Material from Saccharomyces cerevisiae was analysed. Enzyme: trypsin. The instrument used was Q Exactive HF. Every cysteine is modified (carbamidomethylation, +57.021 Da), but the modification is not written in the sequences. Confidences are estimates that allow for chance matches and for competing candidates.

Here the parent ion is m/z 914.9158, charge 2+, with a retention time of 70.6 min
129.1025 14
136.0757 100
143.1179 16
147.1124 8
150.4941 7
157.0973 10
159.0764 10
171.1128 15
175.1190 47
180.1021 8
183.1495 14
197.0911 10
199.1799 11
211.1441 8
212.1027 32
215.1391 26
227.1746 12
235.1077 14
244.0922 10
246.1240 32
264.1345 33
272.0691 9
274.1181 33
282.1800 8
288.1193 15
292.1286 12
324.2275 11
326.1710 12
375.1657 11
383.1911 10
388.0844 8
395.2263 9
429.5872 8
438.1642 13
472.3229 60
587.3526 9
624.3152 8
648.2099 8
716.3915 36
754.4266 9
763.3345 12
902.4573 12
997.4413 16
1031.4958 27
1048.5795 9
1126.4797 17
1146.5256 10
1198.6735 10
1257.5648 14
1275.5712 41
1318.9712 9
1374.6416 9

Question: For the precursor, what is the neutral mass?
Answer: Result 1827.817 Da; calc: (m/z − 1.00728) × 2.

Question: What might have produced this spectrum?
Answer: QYYVEDEADEDALLR
Chance of being right: 99%

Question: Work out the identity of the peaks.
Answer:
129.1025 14 none
136.0757 100 immonium Y
143.1179 16 none
147.1124 8 none
150.4941 7 none
157.0973 10 none
159.0764 10 none
171.1128 15 none
175.1190 47 y1
180.1021 8 none
183.1495 14 none
197.0911 10 none
199.1799 11 internal-LL-CO
211.1441 8 none
212.1027 32 none
215.1391 26 none
227.1746 12 internal-LL
235.1077 14 none
244.0922 10 none
246.1240 32 none
264.1345 33 a2
272.0691 9 none
274.1181 33 b2-H2O
282.1800 8 none
288.1193 15 none
292.1286 12 b2
324.2275 11 none
326.1710 12 none
375.1657 11 none
383.1911 10 none
388.0844 8 none
395.2263 9 none
429.5872 8 none
438.1642 13 b3-NH3
472.3229 60 y4
587.3526 9 y5
624.3152 8 none
648.2099 8 none
716.3915 36 y6
754.4266 9 none
763.3345 12 none
902.4573 12 y8
997.4413 16 none
1031.4958 27 y9
1048.5795 9 none
1126.4797 17 none
1146.5256 10 y10
1198.6735 10 none
1257.5648 14 y11-H2O
1275.5712 41 y11
1318.9712 9 none
1374.6416 9 y12

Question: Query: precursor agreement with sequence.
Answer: The calculated m/z is 914.9154, so the error is +0.4 ppm.